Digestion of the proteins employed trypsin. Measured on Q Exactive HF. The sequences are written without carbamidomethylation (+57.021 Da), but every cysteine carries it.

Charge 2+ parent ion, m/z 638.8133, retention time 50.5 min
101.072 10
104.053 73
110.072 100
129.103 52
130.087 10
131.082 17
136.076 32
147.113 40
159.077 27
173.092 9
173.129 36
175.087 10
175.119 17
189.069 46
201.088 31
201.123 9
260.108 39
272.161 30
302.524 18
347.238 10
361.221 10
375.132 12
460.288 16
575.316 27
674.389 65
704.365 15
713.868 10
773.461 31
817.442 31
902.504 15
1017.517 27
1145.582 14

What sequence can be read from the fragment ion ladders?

Precursor neutral mass is 1275.612 Da (m/z 638.8133, charge state 2+).

The y ladder begins at 19.018 (water plus a proton) and is read from the C-terminus:
y1 175.119: +156.101 = R
y3 361.221: +186.102 = a gap consistent with S + V
y4 460.288: +99.067 = V
y5 575.316: +115.028 = D
y6 674.389: +99.073 = V
y7 773.461: +99.072 = V
y8 902.504: +129.043 = E
y9 1017.517: +115.013 = D
y? 1145.582: +128.065 = a gap consistent with Q, or A + G
End of the y ladder to MH+: 131.04 = M

b series | from N-terminus | start H+ (1.007):
b2 189.069: +188.062 = a gap consistent with G + M, or S + T
b3 260.108: +71.039 = A
b4 375.132: +115.024 = D

Joining the ladders at b 189.069 and y 1145.582: 57.02 = G

The steps fix MGADEVVDV{186.102}R, where a mass stands for residues that they leave open.

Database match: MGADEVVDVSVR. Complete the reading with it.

The gap of 186.102 is SV, calculated 186.100.
Calculated mass 1275.613 Da; observed 1275.612 Da.

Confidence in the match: secure
Ions assigned:
m/z 104.053: M immonium
m/z 175.119: y1
m/z 189.069: b2
m/z 260.108: b3
m/z 361.221: y3
m/z 375.132: b4
m/z 460.288: y4
m/z 575.316: y5
m/z 674.389: y6
m/z 773.461: y7
m/z 902.504: y8
m/z 1017.517: y9
m/z 1145.582: y11